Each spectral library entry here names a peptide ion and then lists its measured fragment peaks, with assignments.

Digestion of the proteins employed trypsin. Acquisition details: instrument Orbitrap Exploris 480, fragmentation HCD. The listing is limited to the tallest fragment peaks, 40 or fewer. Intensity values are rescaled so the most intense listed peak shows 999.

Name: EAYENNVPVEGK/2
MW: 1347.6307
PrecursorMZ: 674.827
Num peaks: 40
102.0557 59 a1
129.1030 114 y1-H2O
136.0765 518 imm. Y
155.0824 31
173.0931 109 a2
183.0775 62 b2-H2O
197.1297 30 int VP
201.0881 141 b2
204.1356 174 y2
229.0956 34 int NN
265.1198 56 int YE-CO
293.1152 119 int YE
315.1682 91 y3-H2O
318.1468 41
326.1731 72 int PVE
328.1628 32 int NNV
333.1790 149 y3
346.1422 64 b3-H2O
364.1528 46 b3
407.1559 31 int YEN
416.1807 42
432.2514 43 y4
511.2959 50 y5-H2O
529.3021 999 y5
560.3471 50
620.2700 47
628.3700 143 y6
686.2448 37
703.2727 56 b6-H2O
704.2648 49
742.4152 96 y7
802.3402 69 b7-H2O
820.3547 30 b7
839.4351 42 y8-NH3
856.4582 248 y8
889.4724 30
967.4907 41 y9-H2O
968.4822 60 y9-NH3
985.5010 173 y9
1148.5625 66 y10
ID confidence: 99%

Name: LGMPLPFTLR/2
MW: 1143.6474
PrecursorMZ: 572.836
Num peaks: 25
104.0536 502 imm. M
113.7435 29
141.1852 29
171.1139 77 b2
175.1208 60 y1
183.1499 241 int PL-CO
211.1447 157 int PL
214.6735 29
220.0333 31
266.8914 30
269.1668 30
317.1926 183 y5++
415.2415 28
422.2638 76 y7++
436.2847 31
535.3073 31
536.3253 46 y4
616.3525 35 y5-NH3
633.3748 906 y5
746.4616 73 y6
747.4760 38
826.4780 36
843.5153 999 y7
1031.5811 114 y9
1032.5710 40
ID confidence: 99%

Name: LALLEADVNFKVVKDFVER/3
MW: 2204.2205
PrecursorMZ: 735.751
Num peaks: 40
129.1035 276
157.1347 412 a2
175.1197 206 y1
185.1297 895 b2
199.1821 255 int LL-CO
227.1768 170 int LL
243.1356 165 int LE
298.2145 429 b3
550.3042 191 y4
611.6375 148
646.9972 161
683.8681 245
691.3843 158
709.3702 220
709.8720 249
718.8852 192
719.3831 648
726.9188 138
740.4185 281 y12++
775.4227 180 y6-H2O
775.9218 329
776.4283 380
793.4244 116 y6
797.9349 289 y13++
833.4588 653 y14++
888.9697 201 y15-H2O++
892.4990 230 y7
897.9774 999 y15++
916.4496 137
916.9516 730
954.5201 644 y16++
955.0236 955 y16++ isotope
967.4697 118
991.5578 253 y8
1005.0272 141
1005.4930 228
1011.0641 375 y17++
1046.5936 167 y18++
1047.0779 209
1119.6458 114 y9
ID confidence: 99%